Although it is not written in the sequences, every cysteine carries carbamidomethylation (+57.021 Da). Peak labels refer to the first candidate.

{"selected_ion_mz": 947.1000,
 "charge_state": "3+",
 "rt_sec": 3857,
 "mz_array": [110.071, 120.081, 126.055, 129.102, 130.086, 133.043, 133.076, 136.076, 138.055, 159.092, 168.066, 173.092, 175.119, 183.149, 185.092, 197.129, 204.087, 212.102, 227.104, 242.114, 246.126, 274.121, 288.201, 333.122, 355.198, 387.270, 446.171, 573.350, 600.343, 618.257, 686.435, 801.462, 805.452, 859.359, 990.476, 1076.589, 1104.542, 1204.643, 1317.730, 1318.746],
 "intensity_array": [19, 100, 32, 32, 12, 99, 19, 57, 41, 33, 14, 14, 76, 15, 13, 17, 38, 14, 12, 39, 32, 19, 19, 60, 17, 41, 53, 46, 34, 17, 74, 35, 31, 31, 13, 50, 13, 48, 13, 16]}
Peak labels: 175.119: y1 +R | 288.201: y2 +L | 387.270: y3 +V | 573.350: y4 +W | 686.435: y5 +L | 801.462: y6 +D | 1076.589: y8 +QF | 1204.643: y9 +Q | 1317.730: y10 +L | 173.092: b2 +TA | 333.122: b3 +C | 618.257: b6 +LGD | 859.359: b9 +PGS | 185.092: internal-SP | 242.114: internal-PGS | 246.126: internal-CL-CO | 274.121: internal-CL | 446.171: internal-CLGD | 120.081: imm F | 133.043: imm C(cam) | 159.092: imm W
Peptide candidates:
1. TACLGDPGSPMM[Oxidation]CQLQQFDLWVLR (prob. 45%)
2. TACLGDPGSPM[Oxidation]MCQLQQFDLWVLR (prob. 45%)
Localization is not certain.
Source protein: Inactive serine protease 54 (PRSS54, Q6PEW0)
Residues: 215-238
Neutral mass: 2838.278 Da

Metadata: The sample was taken from Homo sapiens. The protease here was trypsin. These are HCD spectra.